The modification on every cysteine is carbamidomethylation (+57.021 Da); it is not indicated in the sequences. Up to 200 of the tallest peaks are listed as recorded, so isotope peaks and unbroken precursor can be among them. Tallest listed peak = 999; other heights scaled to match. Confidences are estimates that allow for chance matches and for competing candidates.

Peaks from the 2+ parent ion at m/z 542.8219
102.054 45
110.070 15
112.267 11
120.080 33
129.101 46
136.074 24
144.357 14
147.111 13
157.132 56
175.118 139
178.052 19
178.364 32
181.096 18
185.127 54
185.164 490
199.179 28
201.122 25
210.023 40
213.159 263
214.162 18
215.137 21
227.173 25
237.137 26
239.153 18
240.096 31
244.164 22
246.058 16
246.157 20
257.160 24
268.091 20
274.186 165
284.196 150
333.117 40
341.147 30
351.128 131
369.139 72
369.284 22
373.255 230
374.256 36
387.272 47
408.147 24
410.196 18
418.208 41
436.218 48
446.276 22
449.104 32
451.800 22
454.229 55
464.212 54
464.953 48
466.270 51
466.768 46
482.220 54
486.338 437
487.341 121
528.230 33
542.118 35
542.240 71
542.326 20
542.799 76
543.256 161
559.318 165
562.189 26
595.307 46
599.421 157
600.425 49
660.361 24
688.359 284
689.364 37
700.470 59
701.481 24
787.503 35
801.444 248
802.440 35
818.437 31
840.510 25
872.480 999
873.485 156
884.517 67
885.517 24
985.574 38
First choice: VIALEGDIVR (0.99)
PTMs: none
Molecular formula: C48H85N13O15
Calculated monoisotopic mass: 1083.6288 Da
Precursor error: +0.4 ppm
Share of listed intensity explained: 52%
Protein: Mitochondrial inner membrane protease subunit 2 (IMMP2L, Q96T52)
Position in protein: 93-102
Precursor neutral mass: 1083.629 Da
Order taken from the database: G6-D7
Fragment assignments: y(1) at 175.12, y(2) at 274.19, y(3) at 387.27, y(5) at 559.32, y(6) at 688.36, y(7) at 801.44, y(8) at 872.48, y(9) at 985.57, b(2) at 213.16, b(3) at 284.20, y(2)-NH3 at 257.16, a(2) at 185.16, internal IA-CO at 157.13, internal IA at 185.13, immonium E at 102.05, b(2) isotope at 214.16, y(6) isotope at 689.36, y(7) isotope at 802.44, y(8) isotope at 873.49

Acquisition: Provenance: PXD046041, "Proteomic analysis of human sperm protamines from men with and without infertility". The sample is from Homo sapiens. The study assesses protamine isoforms and post-translational modifications in human sperm to find how they differ in infertile men with reduced sperm motility or low sperm count. Sperm from fertile normozoospermic men, infertile asthenozoospermic men and infertile oligoasthenoteratozoospermic men were analysed by top-down and bottom-up LC-MS. These bottom-up runs digest gel-isolated protamine bands with trypsin, chymotrypsin or elastase. For digestion, trypsin was used. Spectra were acquired on Orbitrap Fusion Lumos.